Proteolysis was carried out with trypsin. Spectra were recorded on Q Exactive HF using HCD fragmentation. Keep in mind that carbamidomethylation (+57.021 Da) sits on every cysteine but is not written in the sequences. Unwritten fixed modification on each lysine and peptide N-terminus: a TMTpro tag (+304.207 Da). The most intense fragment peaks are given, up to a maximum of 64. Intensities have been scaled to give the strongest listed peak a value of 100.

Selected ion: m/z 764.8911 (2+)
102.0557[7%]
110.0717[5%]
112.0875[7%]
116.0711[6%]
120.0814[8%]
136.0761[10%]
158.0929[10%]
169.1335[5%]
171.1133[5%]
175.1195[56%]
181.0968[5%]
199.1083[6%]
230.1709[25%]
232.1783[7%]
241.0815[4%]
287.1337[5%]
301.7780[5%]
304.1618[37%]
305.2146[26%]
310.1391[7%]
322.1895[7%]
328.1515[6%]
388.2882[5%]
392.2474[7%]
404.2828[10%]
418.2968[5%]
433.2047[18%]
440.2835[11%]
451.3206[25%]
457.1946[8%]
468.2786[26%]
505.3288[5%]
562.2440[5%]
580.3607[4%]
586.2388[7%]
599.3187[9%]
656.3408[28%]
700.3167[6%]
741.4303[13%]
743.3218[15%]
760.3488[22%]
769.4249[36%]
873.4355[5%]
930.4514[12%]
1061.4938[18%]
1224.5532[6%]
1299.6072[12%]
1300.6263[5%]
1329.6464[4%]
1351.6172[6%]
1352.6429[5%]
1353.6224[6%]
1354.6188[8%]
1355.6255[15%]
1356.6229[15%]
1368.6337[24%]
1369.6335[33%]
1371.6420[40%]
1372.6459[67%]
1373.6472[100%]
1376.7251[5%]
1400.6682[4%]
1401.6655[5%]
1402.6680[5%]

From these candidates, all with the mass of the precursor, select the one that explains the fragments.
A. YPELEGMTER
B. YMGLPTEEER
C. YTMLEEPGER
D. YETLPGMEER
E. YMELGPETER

Candidate B. Tally of matched b and y ions: 4 for A, 12 for B, 4 for C, 5 for D and 6 for E.

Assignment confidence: high, 90%
Annotation: 175.1195 = y1 +R; 304.1618 = y2 +E; 433.2047 = y3 +E; 562.2440 = y4 +E; 760.3488 = y6 +PT; 873.4355 = y7 +L; 930.4514 = y8 +G; 1061.4938 = y9 +M; 468.2786 = b1 +Y; 599.3187 = b2 +M; 656.3408 = b3 +G; 769.4249 = b4 +L; 158.0929 = y1-NH3; 287.1337 = y2-NH3; 743.3218 = y6-NH3; 440.2835 = a1; 741.4303 = a4; 310.1391 = internal-PTE-H2O; 328.1515 = internal-PTE; 457.1946 = internal-PTEE; 586.2388 = internal-PTEEE; 102.0557 = imm E; 112.0875 = imm R-NH3; 136.0761 = imm Y; 305.2146 = tag ion